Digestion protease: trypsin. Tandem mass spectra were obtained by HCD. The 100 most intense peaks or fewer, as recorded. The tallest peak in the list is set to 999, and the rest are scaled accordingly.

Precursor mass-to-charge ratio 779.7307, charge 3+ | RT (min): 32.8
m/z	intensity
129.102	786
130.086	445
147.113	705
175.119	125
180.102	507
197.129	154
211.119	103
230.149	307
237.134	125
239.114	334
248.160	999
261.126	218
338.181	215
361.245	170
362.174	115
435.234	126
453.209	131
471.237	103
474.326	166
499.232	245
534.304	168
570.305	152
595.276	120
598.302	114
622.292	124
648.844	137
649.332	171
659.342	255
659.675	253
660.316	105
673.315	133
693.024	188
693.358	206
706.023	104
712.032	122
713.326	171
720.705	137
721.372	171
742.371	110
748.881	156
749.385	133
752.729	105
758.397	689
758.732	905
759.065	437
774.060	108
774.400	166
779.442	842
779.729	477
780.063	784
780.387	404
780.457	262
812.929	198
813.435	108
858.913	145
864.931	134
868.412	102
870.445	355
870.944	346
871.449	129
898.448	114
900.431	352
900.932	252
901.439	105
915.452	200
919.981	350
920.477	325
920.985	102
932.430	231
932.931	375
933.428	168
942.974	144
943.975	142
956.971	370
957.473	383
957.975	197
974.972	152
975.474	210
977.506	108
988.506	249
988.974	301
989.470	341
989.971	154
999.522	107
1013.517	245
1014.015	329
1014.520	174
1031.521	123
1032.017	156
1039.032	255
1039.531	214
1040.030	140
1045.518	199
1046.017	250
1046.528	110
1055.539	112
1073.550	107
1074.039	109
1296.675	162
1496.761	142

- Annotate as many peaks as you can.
  147.113,y1
248.160,y2
361.245,y3
474.326,y4
1296.675,y11
648.844,y11++
1496.761,y13
748.881,y13++
812.929,y14++
870.445,y15++
919.981,y16++
988.506,y17++
659.342,y17+++
1039.032,y18++
693.024,y18+++
261.126,b2
362.174,b3
499.232,b4
598.302,b5
713.326,b6
932.430,b16++
988.974,b17++
1045.518,b18++
129.102,y1-H2O
130.086,y1-NH3
230.149,y2-H2O
197.129,b2-CH4SO
435.234,b4-CH4SO
534.304,b5-CH4SO
649.332,b6-CH4SO
977.506,b9-CH4SO
471.237,a4
570.305,a5
758.397,precursor-CH4SO+++
779.729,precursor+++
338.181,int. THV
453.209,int. THVD
659.675,y17+++ M+1
693.358,y18+++ M+1
749.385,y13++ M+1
758.732,precursor-CH4SO+++ M+1
759.065,precursor-CH4SO+++ M+2
780.063,precursor+++ M+1
813.435,y14++ M+1
870.944,y15++ M+1
871.449,y15++ M+2
920.477,y16++ M+1
920.985,y16++ M+2
932.931,b16++ M+1
933.428,b16++ M+2
989.470,b17++ M+1
989.971,b17++ M+2
1039.531,y18++ M+1
1040.030,y18++ M+2
1046.017,b18++ M+1
1046.528,b18++ M+2

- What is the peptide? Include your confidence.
  LM(ox)THVDKAEGTTYRDELLTK 0.99